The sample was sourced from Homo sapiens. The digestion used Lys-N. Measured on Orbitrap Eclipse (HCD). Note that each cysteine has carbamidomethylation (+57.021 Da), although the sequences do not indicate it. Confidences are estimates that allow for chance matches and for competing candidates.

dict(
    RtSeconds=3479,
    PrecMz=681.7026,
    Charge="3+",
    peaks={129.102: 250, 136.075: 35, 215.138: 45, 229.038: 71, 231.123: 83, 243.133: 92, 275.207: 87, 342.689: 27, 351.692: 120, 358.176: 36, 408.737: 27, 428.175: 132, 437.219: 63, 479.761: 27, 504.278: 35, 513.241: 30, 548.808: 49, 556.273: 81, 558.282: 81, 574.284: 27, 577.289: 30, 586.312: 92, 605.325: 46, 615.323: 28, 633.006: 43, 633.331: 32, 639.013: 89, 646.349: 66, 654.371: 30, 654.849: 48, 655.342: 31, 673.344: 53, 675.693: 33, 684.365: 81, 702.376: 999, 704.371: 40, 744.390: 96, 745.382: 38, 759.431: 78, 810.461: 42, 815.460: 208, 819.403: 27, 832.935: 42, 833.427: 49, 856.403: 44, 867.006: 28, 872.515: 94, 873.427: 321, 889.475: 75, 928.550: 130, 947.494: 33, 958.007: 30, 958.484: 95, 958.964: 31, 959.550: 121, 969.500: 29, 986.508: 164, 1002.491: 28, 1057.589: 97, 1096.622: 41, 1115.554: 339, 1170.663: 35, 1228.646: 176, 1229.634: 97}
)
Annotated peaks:
275.207,y2
504.278,y4
605.325,y5
702.376,y6
351.692,y6(2+)
815.460,y7
928.550,y8
1057.589,y9
1170.663,y10
958.007,y17(2+)
586.312,b5
673.344,b6
744.390,b7
873.427,b8
437.219,b8(2+)
986.508,b9
1115.554,b10
558.282,b10(2+)
1228.646,b11
129.102,y1-H2O
684.365,y6-H2O
342.689,y6-H2O(2+)
655.342,b6-H2O
856.403,b8-NH3
969.500,b9-NH3
675.693,p-H2O(3+)
215.138,int EI-CO
243.133,int EI
428.175,int PTND
556.273,int PTNDK
Putative peptide: KESQISAEIELLPTNDKK
How sure: 99%
Formula: C88H151N23O32; Calculated monoisotopic mass: 2042.0895 Da; Cleavages seen: 12 of 17; Protein: AP-2 complex subunit mu (AP2M1, Q96CW1); Order taken from the database: E2-I5, N15-D16
Apparently also in the isolation window: KHLEINPDHSIIETLRQ [z=3] - y5 646.349, y6 759.431, y7 872.515, b8 947.494, y8 959.550